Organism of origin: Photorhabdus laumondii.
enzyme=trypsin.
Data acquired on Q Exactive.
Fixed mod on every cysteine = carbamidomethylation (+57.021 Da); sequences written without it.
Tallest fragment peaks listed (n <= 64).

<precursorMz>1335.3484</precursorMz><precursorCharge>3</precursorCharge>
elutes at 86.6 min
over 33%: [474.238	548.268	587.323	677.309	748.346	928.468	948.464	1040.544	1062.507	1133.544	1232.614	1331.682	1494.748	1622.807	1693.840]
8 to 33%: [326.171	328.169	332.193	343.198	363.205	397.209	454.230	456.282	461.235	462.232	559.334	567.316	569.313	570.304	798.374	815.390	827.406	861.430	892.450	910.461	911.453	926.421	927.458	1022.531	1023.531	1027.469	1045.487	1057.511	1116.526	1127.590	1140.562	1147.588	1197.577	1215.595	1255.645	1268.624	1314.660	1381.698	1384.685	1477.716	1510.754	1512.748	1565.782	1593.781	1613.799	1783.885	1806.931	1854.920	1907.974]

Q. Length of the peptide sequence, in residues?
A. Residue count: 38.

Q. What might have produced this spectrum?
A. MTLQLPNEISQEQTGLALETLAGAYVVANSLAESEGQK
Confidence: 0.99

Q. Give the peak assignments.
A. y3 (332.193); y4 (461.235); y5 (548.268); y6 (677.309); y7 (748.346); y8 (861.430); y9 (948.464); y10 (1062.507); y11 (1133.544); y12 (1232.614); y13 (1331.682); y14 (1494.748); y15 (1565.782); y16 (1622.807); y17 (1693.840); y18 (1806.931); y19 (1907.974); b4 (474.238); b5 (587.323); b8 (927.458); b9 (1040.544); b10 (1127.590); b11 (1255.645); b12 (1384.685); b13 (1512.748); b14 (1613.799); b16 (1783.885); b17 (1854.920); y10-NH3 (1045.487); y11-NH3 (1116.526); y12-NH3 (1215.595); y13-NH3 (1314.660); y14-NH3 (1477.716); b3-H2O (328.169); b5-H2O (569.313); b5-NH3 (570.304); b9-H2O (1022.531); b9-NH3 (1023.531); a5 (559.334); TLQ internal (343.198); LPNE internal (454.230); TLQL internal (456.282); y4 isotope (462.232)

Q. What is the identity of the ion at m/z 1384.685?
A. mz=1384.685; ion=b12; description=the first 12 residues (MTLQLPNEISQE), charge 1+

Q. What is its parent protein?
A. MFS transporter (GPY51_05035, A0A6L9JNG8), residues 427 to 464.

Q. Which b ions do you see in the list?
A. b4, b5, b8, b9, b10, b11, b12, b13, b14, b16 and b17.